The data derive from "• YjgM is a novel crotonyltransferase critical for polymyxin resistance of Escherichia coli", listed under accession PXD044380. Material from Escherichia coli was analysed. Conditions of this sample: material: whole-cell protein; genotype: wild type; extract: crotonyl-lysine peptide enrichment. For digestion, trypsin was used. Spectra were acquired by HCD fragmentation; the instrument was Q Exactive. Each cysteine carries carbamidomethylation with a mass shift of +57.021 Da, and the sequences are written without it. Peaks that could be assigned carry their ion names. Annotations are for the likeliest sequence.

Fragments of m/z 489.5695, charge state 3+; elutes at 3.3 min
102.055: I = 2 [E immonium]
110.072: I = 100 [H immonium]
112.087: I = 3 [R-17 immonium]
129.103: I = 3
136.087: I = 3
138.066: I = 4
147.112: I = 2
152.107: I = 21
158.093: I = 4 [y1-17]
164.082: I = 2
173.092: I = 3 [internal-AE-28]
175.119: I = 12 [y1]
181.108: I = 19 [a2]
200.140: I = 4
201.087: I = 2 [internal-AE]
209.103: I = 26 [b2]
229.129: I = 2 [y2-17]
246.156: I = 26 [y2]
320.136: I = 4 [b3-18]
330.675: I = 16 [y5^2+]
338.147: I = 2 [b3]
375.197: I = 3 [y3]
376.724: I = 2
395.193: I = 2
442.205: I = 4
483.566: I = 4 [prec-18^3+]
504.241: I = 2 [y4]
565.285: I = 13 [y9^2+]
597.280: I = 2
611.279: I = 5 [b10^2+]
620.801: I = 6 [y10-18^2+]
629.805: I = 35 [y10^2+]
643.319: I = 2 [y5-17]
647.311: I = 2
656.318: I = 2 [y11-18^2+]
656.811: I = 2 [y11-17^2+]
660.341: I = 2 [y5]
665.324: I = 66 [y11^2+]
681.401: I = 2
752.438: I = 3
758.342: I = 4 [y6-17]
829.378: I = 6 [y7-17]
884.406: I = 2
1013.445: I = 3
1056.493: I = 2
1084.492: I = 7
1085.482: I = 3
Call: HAESK[+68.0262]ADREEAR, 99%
Chemical formula: C59H95N21O23 | Calculated monoisotopic mass: 1465.6910 Da | Precursor mass error: -2.9 ppm | Explained intensity: 84% | Cleavages seen: 8 of 11 | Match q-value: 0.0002 | From protein: Translation initiation factor IF-2 (infB, P0A706) | Species: Escherichia coli | Measured neutral mass: 1465.687 Da | Order not shown by the fragments: S4-D7